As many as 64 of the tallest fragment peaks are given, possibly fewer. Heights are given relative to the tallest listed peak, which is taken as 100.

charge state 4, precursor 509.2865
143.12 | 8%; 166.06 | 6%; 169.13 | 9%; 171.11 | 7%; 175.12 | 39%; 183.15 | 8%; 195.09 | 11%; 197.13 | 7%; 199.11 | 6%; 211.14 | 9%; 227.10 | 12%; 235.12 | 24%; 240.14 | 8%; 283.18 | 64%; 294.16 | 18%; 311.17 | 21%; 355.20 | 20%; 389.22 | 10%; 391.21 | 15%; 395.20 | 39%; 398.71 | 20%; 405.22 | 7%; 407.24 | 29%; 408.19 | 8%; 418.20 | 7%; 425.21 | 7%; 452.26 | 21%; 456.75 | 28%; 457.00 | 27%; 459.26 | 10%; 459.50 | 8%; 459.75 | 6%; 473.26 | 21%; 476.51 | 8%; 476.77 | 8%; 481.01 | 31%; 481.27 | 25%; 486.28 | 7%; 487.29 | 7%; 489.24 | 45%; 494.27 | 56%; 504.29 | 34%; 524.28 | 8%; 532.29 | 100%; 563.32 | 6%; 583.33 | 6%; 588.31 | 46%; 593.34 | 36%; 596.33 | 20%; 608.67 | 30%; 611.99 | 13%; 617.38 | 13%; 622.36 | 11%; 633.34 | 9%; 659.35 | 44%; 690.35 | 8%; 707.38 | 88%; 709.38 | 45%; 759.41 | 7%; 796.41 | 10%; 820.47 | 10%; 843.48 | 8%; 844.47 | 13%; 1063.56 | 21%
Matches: {"IPHGVIPEKPGLHAVAQDR": "99%"}
Molecular formula: C91H148N28O25; Monoisotopic mass: 2033.1170 Da; Share of listed intensity explained: 65%; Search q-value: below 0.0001; Protein: Periplasmic nitrate reductase (napA, A1BB88); Position in protein: 451-469; Species: Paracoccus denitrificans; Precursor neutral mass: 2033.117 Da; Order not fixed by the main ion series: H3-G4, P7-E8, P10-G11, Q17-D18
Annotated peaks: 532.29 y10(2+) | 283.18 KPG internal | 588.31 y5 | 709.38 y13(2+) | 489.24 y4 | 659.35 y6 | 175.12 y1 | 504.29 b5 | 481.01 y18(4+) | 608.67 y17(3+) | 407.24 HGVI internal | 456.75 y17(4+) | 457.00 y17(4+) isotope | 481.27 y18(4+) isotope | 235.12 PH internal | 1063.56 y10 | 473.26 y13(3+) | 596.33 y11(2+) | 355.20 y10(3+) | 398.71 y7(2+) | 294.16 HGV internal | 391.21 PHGV internal | 617.38 b6 | 227.10 PE internal | 195.09 HG internal | 796.41 y7 | 211.14 b2 | 183.15 a2 | 143.12 GL-28 internal | 843.48 b8 | 171.11 GL internal | 405.22 b4 | 418.20 y3 | 563.32 b11(2+) | 199.11 PE-28 internal

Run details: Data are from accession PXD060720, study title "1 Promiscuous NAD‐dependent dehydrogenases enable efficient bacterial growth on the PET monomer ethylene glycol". Source organism: Paracoccus denitrificans SD1. Sample details: material: cells. The protease here was trypsin. Instrument used: Orbitrap Exploris 480. Fragmentation used: HCD.